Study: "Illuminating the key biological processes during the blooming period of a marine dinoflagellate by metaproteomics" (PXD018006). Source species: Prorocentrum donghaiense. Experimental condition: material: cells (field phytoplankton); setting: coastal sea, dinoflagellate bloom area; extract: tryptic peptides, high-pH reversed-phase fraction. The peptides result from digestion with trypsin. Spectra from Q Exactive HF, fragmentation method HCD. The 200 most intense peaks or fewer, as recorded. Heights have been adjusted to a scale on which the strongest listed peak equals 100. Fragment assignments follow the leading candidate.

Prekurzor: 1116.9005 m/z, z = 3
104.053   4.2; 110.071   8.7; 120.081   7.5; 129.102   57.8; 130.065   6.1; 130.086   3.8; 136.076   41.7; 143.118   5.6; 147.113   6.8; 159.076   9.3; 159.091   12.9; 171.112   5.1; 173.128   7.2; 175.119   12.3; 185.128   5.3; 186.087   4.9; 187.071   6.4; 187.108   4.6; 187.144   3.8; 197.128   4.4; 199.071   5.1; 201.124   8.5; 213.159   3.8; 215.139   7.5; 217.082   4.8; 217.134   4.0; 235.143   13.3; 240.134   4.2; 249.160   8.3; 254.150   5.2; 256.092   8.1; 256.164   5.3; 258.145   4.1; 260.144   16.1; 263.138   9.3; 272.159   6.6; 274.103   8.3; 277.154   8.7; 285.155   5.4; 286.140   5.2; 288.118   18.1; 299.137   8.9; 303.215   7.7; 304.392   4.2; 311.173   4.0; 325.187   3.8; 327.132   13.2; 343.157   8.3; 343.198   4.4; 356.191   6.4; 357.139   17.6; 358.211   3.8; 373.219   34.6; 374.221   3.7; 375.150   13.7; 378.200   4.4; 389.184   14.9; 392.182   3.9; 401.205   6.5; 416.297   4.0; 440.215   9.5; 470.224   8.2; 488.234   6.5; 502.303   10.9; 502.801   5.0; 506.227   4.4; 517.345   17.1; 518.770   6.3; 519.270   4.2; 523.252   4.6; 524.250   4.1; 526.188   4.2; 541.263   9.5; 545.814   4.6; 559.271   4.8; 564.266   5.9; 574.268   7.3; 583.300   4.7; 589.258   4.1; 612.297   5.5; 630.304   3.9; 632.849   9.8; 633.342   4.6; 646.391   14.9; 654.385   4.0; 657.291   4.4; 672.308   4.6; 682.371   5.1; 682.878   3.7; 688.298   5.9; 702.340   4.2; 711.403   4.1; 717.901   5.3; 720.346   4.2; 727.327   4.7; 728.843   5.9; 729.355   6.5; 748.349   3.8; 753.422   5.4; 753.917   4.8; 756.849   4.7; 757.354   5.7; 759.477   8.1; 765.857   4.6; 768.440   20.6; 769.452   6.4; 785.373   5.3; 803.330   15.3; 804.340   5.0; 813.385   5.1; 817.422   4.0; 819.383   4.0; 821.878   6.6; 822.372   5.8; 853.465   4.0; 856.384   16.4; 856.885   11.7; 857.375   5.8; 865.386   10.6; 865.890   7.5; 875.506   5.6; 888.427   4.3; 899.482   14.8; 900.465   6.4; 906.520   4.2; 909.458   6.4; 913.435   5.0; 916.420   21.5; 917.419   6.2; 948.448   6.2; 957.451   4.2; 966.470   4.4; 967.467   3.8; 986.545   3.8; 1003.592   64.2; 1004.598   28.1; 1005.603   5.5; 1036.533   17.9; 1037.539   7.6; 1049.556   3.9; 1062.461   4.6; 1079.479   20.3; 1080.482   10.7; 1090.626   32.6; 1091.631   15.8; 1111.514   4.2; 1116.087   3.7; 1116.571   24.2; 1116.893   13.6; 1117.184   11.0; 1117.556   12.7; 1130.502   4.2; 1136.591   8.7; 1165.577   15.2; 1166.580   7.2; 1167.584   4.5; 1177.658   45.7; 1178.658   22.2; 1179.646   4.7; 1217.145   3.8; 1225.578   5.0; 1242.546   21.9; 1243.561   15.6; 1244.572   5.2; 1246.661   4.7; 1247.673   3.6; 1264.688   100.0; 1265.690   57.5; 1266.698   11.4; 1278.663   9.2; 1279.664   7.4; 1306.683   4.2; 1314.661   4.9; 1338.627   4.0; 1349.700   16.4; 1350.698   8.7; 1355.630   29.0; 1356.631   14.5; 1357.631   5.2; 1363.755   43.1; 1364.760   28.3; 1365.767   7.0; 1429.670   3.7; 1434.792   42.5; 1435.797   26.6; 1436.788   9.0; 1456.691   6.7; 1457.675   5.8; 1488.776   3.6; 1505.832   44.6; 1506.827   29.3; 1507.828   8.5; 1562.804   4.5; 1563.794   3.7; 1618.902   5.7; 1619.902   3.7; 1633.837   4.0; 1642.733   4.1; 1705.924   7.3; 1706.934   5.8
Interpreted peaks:
104.053  imm M
120.081  imm F
129.102  y1-H2O
130.086  y1-NH3
136.076  imm Y
143.118  int AV-CO
147.113  y1
159.076  int TG
171.112  int AV
173.128  int SI-CO
185.128  int IA
186.087  int GQ
187.071  int EG
187.108  int VS
187.144  int IT-CO
197.128  int IT-H2O
199.071  int ES-H2O
201.124  int SI
215.139  int IT
217.082  int ES
240.134  int KE-H2O
249.160  int IY-CO
254.150  int ITG-H2O
256.092  int GES-H2O
256.164  int IAA
258.145  int KE
260.144  b2
272.159  int ITG
274.103  int GES
277.154  int IY
288.118  int TGE
299.137  int YY-CO
303.215  y2
327.132  int YY
343.198  int SIAA
358.211  int PFL
375.150  int TGES
378.200  int YIT
389.184  b3
392.182  int DIY
401.205  int ITGE
416.297  y3
440.215  int IYY
502.303  y8++
502.801  y8++ 13C
506.227  int NDIY
517.345  y4
541.263  int YYIT
545.814  y9++
574.268  b5
632.849  y11++
646.391  y5
717.901  y13++
728.843  b12++
748.349  b13-H2O++
753.422  y14++
757.354  b13++
759.477  y6
803.330  b7
804.340  b7 13C
821.878  b14++
822.372  b14++ 13C
856.384  b15-H2O++
856.885  b15-H2O++ 13C
865.386  b15++
865.890  b15++ 13C
888.427  a8
916.420  b8
917.419  b8 13C
948.448  b17-H2O++
957.451  b17++
1003.592  y8
1004.598  y8 13C
1005.603  y8 13C2
1062.461  b9-NH3
1079.479  b9
1080.482  b9 13C
1090.626  y9
1091.631  y9 13C
1116.571  p+++
1177.658  y10
1178.658  y10 13C
1242.546  b10
1264.688  y11
1265.690  y11 13C
1266.698  y11 13C2
1355.630  b11
1356.631  b11 13C
1357.631  b11 13C2
1363.755  y12
1364.760  y12 13C
1365.767  y12 13C2
1434.792  y13
1435.797  y13 13C
1436.788  y13 13C2
1456.691  b12
1457.675  b27-H2O++
1505.832  y14
1506.827  y14 13C
1507.828  y14 13C2
1618.902  y15
1619.902  y15 13C
1642.733  b14
Proposed peptide: MKEGQNDIYYITGESIAAVSSSPFLETLRK as its M+1 isotope (secure)
Molecular formula: C148H235N37O49S
Cleavages seen: 25 of 29
Observed mass: 3347.680 Da (M+1 peak)
Order taken from the database: M1-K2, G4-Q5, N6-D7, P23-F24